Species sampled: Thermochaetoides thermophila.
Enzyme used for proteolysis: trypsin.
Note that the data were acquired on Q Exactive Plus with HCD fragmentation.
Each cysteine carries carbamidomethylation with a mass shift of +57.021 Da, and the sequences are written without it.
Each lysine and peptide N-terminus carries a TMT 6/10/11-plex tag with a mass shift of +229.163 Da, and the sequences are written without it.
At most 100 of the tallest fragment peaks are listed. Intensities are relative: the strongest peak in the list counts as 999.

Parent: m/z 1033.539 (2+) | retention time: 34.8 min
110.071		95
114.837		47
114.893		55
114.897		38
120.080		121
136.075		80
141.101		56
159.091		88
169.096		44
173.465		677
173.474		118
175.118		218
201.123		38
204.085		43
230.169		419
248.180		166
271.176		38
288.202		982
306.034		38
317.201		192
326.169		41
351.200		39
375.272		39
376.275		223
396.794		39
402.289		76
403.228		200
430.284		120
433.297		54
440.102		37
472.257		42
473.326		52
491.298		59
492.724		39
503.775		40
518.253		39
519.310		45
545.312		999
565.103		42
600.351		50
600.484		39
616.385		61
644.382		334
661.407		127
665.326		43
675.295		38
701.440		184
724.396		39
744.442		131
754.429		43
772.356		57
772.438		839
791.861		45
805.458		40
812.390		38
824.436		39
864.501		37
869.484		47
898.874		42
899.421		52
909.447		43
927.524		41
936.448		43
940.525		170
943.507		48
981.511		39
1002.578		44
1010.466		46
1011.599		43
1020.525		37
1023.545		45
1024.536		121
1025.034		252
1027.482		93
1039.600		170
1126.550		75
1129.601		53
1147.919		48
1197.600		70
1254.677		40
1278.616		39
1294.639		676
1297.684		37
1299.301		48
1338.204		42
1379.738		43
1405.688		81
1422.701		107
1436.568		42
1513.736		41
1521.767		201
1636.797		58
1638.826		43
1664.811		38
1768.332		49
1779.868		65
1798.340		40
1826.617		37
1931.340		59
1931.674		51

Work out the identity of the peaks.
* 175.118 = y1 +R
* 288.202 = y2 +L
* 403.228 = y3 +D
* 518.253 = y4 +D
* 665.326 = y5 +F
* 812.390 = y6 +F
* 899.421 = y7 +S
* 1027.482 = y8 +Q
* 1126.550 = y9 +V
* 1294.639 = y11 +PA
* 1422.701 = y12 +Q
* 1521.767 = y13 +V
* 1636.797 = y14 +D
* 317.201 = b1 +S
* 430.284 = b2 +L
* 545.312 = b3 +D
* 644.382 = b4 +V
* 772.438 = b5 +Q
* 869.484 = b6 +P
* 940.525 = b7 +A
* 1039.600 = b8 +V
* 1254.677 = b10 +QS
* 271.176 = y2-17
* 1010.466 = y8-17
* 754.429 = b5-18
* 402.289 = a2
* 616.385 = a4
* 744.442 = a5
* 1011.599 = a8
* 1024.536 = precursor-18^2
* 1025.034 = precursor-17^2
* 141.101 = int. PA-28
* 169.096 = int. PA
* 120.080 = immonium F
* 230.169 = intact tag

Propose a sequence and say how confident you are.
SLDVQPAVQSFFDDLR (confidence 99%)

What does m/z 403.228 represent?
The signal at m/z 403.228 is annotated y3: the last 3 residues (DLR), charge 1+.

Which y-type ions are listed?
y1, y2, y3, y4, y5, y6, y7, y8, y9, y11, y12, y13 and y14.